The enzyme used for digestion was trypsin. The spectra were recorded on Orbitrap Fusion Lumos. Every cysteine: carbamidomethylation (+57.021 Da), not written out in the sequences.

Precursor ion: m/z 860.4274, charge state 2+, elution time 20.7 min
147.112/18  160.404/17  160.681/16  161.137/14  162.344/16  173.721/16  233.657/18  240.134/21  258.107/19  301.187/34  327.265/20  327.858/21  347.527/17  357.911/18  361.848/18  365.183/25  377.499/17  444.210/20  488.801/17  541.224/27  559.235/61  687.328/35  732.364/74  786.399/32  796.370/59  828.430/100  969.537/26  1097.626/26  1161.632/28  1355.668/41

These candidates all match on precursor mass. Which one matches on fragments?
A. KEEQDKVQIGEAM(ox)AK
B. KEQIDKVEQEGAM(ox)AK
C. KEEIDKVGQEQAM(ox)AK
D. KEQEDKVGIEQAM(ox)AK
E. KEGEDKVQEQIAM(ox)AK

Chosen: E (KEGEDKVQEQIAM(ox)AK).

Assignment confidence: 99%
Ion assignments:
| m/z | ion |
|---|---|
| 147.112 | y1 |
| 240.134 | b2-H2O |
| 258.107 | QE internal |
| 301.187 | y3-CH4SO |
| 365.183 | y3 |
| 444.210 | b4 |
| 541.224 | b5-H2O |
| 559.235 | b5 |
| 687.328 | b6 |
| 786.399 | b7 |
| 796.370 | y14++ |
| 828.430 | p-CH4SO++ |
| 969.537 | y9-CH4SO |
| 1097.626 | y10-CH4SO |
| 1161.632 | y10 |
| 1355.668 | b12 |